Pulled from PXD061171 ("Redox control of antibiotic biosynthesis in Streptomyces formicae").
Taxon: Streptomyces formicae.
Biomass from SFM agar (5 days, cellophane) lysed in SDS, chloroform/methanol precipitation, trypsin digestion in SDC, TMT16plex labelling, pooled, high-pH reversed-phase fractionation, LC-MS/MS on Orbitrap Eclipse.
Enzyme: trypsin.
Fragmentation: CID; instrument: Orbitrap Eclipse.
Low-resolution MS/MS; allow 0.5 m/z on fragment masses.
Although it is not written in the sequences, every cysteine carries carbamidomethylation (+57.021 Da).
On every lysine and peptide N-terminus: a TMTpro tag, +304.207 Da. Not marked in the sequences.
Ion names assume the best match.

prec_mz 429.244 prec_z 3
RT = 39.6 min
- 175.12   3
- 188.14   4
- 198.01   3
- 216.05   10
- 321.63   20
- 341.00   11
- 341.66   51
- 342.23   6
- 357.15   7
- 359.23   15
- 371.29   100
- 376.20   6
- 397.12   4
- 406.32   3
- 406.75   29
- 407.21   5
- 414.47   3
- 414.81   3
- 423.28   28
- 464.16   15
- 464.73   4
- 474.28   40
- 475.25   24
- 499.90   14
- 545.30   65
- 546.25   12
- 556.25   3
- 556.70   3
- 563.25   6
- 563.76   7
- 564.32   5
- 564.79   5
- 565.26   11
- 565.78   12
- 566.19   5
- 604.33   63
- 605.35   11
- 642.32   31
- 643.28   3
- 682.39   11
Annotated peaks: 175.12 y1+, 341.66 y6++, 359.23 y3+, 371.29 b4++, 376.20 b1+, 406.32 y7++, 423.28 precursor-H2O+++, 464.16 b6++, 474.28 y4+, 499.90 b7++, 545.30 y5+, 546.25 y5+ 13C, 556.25 b8++, 604.33 b3+, 605.35 b3+ 13C, 682.39 y6+
ID: AVEHADALR
Certainty: 0.99
Mods: only the fixed ones
Formula: C49[13C]7H93N15[15N]2O17
Matched intensity: 67%
Bonds covered: 8 of 8
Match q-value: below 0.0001
Protein: Aldehyde dehydrogenase (KY5_0939c, A0A291Q385)
Precursor neutral mass: 1284.710 Da